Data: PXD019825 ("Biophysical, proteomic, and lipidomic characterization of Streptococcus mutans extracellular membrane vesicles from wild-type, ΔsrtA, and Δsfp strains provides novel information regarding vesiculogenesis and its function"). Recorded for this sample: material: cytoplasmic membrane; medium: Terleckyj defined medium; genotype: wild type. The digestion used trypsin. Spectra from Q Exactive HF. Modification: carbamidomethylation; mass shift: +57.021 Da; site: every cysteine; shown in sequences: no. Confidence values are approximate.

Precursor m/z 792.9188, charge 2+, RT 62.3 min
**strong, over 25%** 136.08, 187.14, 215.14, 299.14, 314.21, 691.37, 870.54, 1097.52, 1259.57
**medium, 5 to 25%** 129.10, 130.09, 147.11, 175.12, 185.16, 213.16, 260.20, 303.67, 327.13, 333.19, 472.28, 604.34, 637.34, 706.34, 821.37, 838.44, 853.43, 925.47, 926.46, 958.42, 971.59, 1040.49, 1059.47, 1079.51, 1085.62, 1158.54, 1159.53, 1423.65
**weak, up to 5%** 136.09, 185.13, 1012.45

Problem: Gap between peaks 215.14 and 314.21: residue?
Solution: The gap amounts to 99.07; the matching residue is valine (V) at residue mass 99.07.

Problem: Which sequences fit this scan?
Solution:
1. TIVLVTHDMDEALK, very strong, 99%

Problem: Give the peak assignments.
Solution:
* 147.11 = y1+
* 260.20 = y2+
* 706.34 = y6+
* 821.37 = y7+
* 958.42 = y8+
* 1059.47 = y9+
* 1158.54 = y10+
* 215.14 = b2+
* 314.21 = b3+
* 129.10 = y1-H2O+
* 130.09 = y1-NH3+
* 187.14 = a2+

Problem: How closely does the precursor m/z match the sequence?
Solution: Calculated m/z: 792.9187; error: +0.1 ppm.

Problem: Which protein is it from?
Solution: Quaternary amine transport ATP-binding protein (IGS65_007385, A0AAX1K1G4), residues 192 to 205.

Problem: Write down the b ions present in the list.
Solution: b2 and b3.